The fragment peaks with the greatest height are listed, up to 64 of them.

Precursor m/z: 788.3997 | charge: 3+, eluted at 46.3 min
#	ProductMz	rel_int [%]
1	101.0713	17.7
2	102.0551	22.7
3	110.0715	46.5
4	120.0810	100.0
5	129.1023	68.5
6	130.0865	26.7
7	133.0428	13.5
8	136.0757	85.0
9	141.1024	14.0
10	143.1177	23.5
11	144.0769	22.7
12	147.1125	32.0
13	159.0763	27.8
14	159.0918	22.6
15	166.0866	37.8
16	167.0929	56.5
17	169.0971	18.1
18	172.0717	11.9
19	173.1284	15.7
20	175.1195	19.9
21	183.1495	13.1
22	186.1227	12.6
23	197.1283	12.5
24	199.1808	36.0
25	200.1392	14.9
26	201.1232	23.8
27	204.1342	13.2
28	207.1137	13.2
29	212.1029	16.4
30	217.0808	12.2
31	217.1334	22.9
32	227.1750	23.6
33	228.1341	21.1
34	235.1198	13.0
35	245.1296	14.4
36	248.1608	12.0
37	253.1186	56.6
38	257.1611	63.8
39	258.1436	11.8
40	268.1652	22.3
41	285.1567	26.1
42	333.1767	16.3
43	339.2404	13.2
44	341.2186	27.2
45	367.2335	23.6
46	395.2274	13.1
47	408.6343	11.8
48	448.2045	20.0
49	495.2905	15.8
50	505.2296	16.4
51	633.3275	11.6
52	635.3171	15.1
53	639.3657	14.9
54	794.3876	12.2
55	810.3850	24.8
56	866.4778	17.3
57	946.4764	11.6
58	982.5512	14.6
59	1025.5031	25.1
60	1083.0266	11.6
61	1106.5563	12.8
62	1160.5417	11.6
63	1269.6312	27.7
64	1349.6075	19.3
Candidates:
  NLPGLVQEGE(+57.02)PFSEEATLFTK (15%)
  NLPGLVQE(+57.02)GEPFSEEATLFTK (15%)
Precursor neutral mass: 2362.177 Da
Ions assigned for the leading candidate: immonium Q (101.0713) | immonium E (102.0551) | immonium F (120.0810) | y1-H2O (129.1023) | y1-NH3 (130.0865) | y1 (147.1125) | a2 (200.1392) | b2 (228.1341) | y2 (248.1608) | y3 (395.2274) | b5 (495.2905) | y11(2+) (635.3171) | y9 (1025.5031) | y11 (1269.6312)

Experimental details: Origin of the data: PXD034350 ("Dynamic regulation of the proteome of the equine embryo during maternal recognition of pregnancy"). The analysed material came from Equus caballus. Sample details: material: embryo (conceptus). The protein sample was treated with trypsin for digestion. Run on Q Exactive HF, fragmented with HCD.